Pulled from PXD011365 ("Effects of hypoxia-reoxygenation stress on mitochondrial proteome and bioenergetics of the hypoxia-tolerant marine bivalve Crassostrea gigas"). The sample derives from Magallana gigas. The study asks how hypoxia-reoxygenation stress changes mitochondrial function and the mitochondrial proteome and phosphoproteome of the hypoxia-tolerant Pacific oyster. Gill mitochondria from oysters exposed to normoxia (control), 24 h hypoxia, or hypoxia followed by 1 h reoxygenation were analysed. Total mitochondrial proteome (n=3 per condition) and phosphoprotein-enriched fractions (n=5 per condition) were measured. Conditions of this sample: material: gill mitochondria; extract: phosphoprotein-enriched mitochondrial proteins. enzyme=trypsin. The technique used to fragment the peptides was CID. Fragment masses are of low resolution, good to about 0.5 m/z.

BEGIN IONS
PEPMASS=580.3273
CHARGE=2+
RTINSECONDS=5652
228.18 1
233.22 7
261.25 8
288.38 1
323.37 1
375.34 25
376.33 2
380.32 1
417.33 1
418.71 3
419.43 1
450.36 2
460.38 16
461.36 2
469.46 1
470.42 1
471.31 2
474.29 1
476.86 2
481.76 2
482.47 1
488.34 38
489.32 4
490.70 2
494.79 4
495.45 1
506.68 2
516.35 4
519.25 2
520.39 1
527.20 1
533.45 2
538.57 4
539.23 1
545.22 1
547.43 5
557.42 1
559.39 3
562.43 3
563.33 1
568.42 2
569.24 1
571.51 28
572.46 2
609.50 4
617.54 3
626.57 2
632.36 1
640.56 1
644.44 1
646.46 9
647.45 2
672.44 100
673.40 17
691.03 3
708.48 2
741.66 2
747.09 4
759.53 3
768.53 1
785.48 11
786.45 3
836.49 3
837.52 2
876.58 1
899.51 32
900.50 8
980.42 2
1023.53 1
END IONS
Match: FLNLPTVAER (confidence 0.99)
Mods: none; Formula: C53H86N14O15; Bond coverage: 2 of 9; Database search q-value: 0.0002; Residues whose order the peaks leave open: F1-L2, N3-L4, P5-R10
Peak assignments: 672.44 y_6, 488.34 b_4, 899.51 y_8, 571.51 precursor-H2O(2+), 375.34 y_3 or b_3, 673.40 y_6 M+1, 460.38 a_4, 785.48 y_7 or b_7, 900.50 y_8 M+1, 261.25 b_2, 233.22 a_2, 489.32 b_4 M+1, 471.31 b_4-NH3, 568.42 b_5-NH3